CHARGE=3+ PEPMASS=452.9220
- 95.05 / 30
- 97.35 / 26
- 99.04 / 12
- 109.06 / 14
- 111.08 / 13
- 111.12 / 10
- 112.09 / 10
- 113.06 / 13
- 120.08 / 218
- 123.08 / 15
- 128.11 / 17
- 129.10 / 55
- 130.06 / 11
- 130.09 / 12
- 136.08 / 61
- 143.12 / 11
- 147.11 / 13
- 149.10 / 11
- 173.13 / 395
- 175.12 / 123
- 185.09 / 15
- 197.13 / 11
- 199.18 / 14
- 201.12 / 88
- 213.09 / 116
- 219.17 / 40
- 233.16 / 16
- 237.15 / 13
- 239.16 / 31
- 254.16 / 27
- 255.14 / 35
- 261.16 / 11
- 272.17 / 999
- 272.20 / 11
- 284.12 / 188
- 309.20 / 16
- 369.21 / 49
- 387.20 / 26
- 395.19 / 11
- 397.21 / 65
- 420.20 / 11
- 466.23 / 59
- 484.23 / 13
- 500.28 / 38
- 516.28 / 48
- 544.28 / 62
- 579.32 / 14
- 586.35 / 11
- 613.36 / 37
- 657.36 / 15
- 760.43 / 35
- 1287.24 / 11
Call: SLPDALFIIDPR
Estimated probability: 0.99
Modified residues: none | Share of listed intensity explained: 82% | Bonds covered: 8 of 11 | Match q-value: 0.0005 | Observed mass: 1355.744 Da
Fragment annotation: imm R-NH3 (112.09), imm F (120.08), a2 (173.13), y1 (175.12), int PD-CO (185.09), b2 (201.12), int PD (213.09), int LF-CO (233.16), y2-H2O (254.16), y2-NH3 (255.14), int LF (261.16), y2 (272.17), int PDA (284.12), y3 (387.20), b4-H2O (395.19), int LPDA (397.21), b5-H2O (466.23), b5 (484.23), y4 (500.28), int PDALF (544.28), b6-H2O (579.32), y5 (613.36), int PDALFI (657.36), y6 (760.43)

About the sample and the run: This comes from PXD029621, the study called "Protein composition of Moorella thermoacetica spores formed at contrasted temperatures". The material is from Moorella thermoacetica ATCC 39073. The digestion used trypsin. The instrument in this experiment was Exactive Plus; ions were fragmented by HCD.